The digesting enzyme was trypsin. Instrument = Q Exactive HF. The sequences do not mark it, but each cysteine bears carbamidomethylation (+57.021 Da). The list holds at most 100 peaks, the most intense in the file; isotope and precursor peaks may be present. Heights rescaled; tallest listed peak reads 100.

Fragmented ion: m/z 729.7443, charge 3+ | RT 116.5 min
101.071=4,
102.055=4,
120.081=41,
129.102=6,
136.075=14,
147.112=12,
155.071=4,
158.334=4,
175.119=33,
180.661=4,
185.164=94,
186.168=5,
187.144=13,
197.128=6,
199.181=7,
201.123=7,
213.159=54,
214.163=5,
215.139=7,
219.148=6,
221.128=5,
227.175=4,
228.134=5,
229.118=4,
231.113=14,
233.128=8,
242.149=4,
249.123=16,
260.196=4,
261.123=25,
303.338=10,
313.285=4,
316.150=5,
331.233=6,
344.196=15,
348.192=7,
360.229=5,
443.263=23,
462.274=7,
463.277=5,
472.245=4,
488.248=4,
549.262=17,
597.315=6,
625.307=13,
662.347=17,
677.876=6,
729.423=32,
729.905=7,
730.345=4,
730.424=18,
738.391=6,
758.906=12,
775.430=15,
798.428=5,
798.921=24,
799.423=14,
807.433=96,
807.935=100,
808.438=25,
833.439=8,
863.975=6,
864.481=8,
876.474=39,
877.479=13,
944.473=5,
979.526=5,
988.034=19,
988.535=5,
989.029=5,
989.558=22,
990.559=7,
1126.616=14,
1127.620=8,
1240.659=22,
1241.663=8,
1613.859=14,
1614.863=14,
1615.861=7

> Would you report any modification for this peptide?
None.

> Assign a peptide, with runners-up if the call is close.
IVFTIPYLNHLTIIGTTDR
Estimated confidence: near certain, 99%

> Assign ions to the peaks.
- 807.935: y14++ 13C
- 807.433: y14++
- 185.164: a2+
- 213.159: b2+
- 120.081: immonium F
- 876.474: y8+
- 175.119: y1+
- 808.438: y14++ 13C2
- 261.123: internal PY
- 798.921: y14-NH3++
- 443.263: b4-H2O+
- 1240.659: y11+
- 989.558: y9+
- 988.034: y17++
- 549.262: y5+
- 662.347: y6+
- 249.123: internal FT
- 775.430: y7+
- 1614.863: y14+ 13C
- 1126.616: y10+
- 136.075: immonium Y
- 1613.859: y14+
- 799.423: y14-NH3++ 13C
- 231.113: internal FT-H2O
- 877.479: y8+ 13C
- 625.307: internal PYLNH
- 187.144: internal TI-CO
- 758.906: y13++
- 1241.663: y11+ 13C
- 233.128: internal PY-CO
- 864.481: y15++ 13C
- 1127.620: y10+ 13C
- 199.181: internal II-CO
- 1615.861: y14+ 13C2
- 348.192: internal VFT
- 990.559: y9+ 13C
- 215.139: internal TI
- 863.975: y15++
- 738.391: internal PYLNHL
- 197.128: internal TI-H2O
- 979.526: y17-NH3++
- 221.128: internal FT-CO
- 186.168: a2+ 13C
- 988.535: y17++ 13C
- 228.134: internal LN
- 360.229: b3+
- 214.163: b2+ 13C
- 798.428: y14-H2O++
- 989.029: y17++ 13C2
- 227.175: internal II
- 488.248: internal PYLN

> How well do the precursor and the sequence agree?
Since the calculated m/z is 729.7439, the error works out to +0.5 ppm.